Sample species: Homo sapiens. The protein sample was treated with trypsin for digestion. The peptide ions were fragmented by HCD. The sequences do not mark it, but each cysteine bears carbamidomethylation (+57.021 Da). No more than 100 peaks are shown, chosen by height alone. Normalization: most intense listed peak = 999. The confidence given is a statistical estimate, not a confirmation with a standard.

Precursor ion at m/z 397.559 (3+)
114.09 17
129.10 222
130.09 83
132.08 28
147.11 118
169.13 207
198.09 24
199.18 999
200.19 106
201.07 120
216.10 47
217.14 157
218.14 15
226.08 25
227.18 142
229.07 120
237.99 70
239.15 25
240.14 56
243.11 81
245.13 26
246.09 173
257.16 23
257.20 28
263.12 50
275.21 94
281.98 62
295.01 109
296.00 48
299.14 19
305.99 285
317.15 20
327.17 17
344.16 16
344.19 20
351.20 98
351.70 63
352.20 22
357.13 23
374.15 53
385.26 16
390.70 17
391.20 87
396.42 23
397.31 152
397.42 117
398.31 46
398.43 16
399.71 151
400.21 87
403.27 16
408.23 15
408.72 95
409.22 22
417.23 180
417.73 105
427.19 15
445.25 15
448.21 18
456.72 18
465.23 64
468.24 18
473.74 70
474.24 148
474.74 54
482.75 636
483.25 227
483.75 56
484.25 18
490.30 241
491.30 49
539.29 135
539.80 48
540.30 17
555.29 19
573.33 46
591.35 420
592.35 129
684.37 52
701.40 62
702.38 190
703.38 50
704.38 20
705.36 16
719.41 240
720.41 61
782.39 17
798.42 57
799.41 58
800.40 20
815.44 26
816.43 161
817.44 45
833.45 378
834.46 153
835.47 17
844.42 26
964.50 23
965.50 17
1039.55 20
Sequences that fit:
1. LIMNQTSQKK	99%
PTMs: none
Bond coverage: 9 of 9
Precursor neutral mass: 1189.655 Da
Peak labels: {"129.10": "y1-H2O", "130.09": "y1-NH3", "147.11": "y1", "198.09": "SQ-H2O internal", "199.18": "a2", "200.19": "a2 iso1", "216.10": "SQ internal", "217.14": "IM-CO internal", "218.14": "IM-CO internal iso1", "227.18": "b2", "243.11": "NQ internal", "245.13": "IM internal", "246.09": "MN internal", "257.16": "QK internal", "257.20": "y2-H2O", "275.21": "y2", "299.14": "QTS-H2O internal", "317.15": "QTS internal", "344.16": "NQT internal", "344.19": "SQK internal", "351.20": "y6-H2O^2+", "351.70": "y6-NH3^2+", "352.20": "y6-NH3^2+ iso1", "374.15": "MNQ internal", "385.26": "y3-H2O", "403.27": "y3", "408.23": "y7-H2O^2+", "408.72": "y7-NH3^2+", "409.22": "y7-NH3^2+ iso1", "417.23": "y7^2+", "417.73": "y7^2+ iso1", "473.74": "y8-H2O^2+", "474.24": "y8-NH3^2+", "474.74": "y8-NH3^2+ iso1", "482.75": "y8^2+", "483.25": "y8^2+ iso1", "483.75": "y8^2+ iso2", "484.25": "y8^2+ iso3", "490.30": "y4", "491.30": "y4 iso1", "539.29": "y9^2+", "539.80": "y9^2+ iso1", "540.30": "y9^2+ iso2", "573.33": "y5-H2O", "591.35": "y5", "592.35": "y5 iso1", "701.40": "y6-H2O", "702.38": "y6-NH3", "703.38": "y6-NH3 iso1", "704.38": "y6-NH3 iso2", "719.41": "y6", "720.41": "y6 iso1", "815.44": "y7-H2O", "816.43": "y7-NH3", "817.44": "y7-NH3 iso1", "833.45": "y7", "834.46": "y7 iso1", "835.47": "y7 iso2", "964.50": "y8", "965.50": "y8 iso1"}